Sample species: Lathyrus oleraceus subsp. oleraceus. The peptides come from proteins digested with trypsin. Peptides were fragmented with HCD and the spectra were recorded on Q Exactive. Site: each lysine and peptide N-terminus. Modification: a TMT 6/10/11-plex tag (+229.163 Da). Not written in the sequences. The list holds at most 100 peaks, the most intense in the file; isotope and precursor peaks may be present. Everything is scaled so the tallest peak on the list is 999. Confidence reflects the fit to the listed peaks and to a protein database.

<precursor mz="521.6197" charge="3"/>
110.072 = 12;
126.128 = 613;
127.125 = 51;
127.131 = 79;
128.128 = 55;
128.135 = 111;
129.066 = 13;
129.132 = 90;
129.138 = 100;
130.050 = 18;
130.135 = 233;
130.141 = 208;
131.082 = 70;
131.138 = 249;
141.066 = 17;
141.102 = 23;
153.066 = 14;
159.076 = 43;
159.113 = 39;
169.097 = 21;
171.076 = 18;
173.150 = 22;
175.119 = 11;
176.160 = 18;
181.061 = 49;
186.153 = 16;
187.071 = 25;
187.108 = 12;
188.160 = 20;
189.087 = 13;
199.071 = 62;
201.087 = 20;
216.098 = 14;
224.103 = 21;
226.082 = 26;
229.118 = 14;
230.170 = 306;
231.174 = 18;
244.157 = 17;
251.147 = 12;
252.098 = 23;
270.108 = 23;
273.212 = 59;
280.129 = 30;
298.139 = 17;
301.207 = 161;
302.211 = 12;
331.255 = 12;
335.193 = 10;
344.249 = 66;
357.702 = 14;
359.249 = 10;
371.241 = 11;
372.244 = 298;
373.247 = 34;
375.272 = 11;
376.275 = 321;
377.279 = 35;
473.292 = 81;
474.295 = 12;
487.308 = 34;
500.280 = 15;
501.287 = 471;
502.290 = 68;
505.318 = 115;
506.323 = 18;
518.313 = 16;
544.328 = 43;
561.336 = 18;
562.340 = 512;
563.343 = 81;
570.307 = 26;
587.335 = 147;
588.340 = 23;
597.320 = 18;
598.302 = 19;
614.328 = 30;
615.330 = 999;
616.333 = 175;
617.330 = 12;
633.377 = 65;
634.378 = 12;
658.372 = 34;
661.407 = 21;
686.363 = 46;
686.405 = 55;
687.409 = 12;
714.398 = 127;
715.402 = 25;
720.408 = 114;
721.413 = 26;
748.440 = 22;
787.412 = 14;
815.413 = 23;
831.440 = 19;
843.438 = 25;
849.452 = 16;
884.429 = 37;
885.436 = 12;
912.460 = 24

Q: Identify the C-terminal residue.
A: Residue: lysine (K).

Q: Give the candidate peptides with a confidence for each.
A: AAENVESAGEK
Estimated confidence: almost certain, 99%

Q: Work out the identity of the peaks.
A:
* 126.128 = tag reporter
* 127.125 = tag reporter
* 127.131 = tag reporter
* 128.128 = tag reporter
* 128.135 = tag reporter
* 129.066 = int. AG
* 129.132 = tag reporter
* 129.138 = tag reporter
* 130.135 = tag reporter
* 130.141 = tag reporter
* 131.082 = int. SA-CO
* 131.138 = tag reporter
* 141.066 = int. SA-H2O
* 159.076 = int. SA
* 187.071 = int. GE
* 201.087 = int. AE
* 216.098 = int. SAG
* 229.118 = int. VE
* 230.170 = tag ion
* 231.174 = tag ion+i
* 244.157 = y2-H2O^2
* 273.212 = a1
* 301.207 = b1
* 302.211 = b1+i
* 344.249 = a2
* 359.249 = y1-NH3
* 372.244 = b2
* 373.247 = b2+i
* 376.275 = y1
* 377.279 = y1+i
* 473.292 = a3
* 474.295 = a3+i
* 487.308 = y2-H2O
* 501.287 = b3
* 502.290 = b3+i
* 505.318 = y2
* 506.323 = y2+i
* 544.328 = y3-H2O
* 562.340 = y3
* 563.343 = y3+i
* 587.335 = a4
* 588.340 = a4+i
* 597.320 = b4-H2O
* 598.302 = b4-NH3
* 615.330 = b4
* 616.333 = b4+i
* 633.377 = y4
* 634.378 = y4+i
* 686.405 = a5
* 687.409 = a5+i
* 714.398 = b5
* 715.402 = b5+i
* 720.408 = y5
* 721.413 = y5+i
* 831.440 = y6-H2O
* 843.438 = b6
* 849.452 = y6
* 912.460 = b7-H2O

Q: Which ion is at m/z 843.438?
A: m/z 843.438 is assigned as b6, that is, the first 6 residues (AAENVE), charge 1+.

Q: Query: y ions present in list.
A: y1, y2, y3, y4, y5 and y6.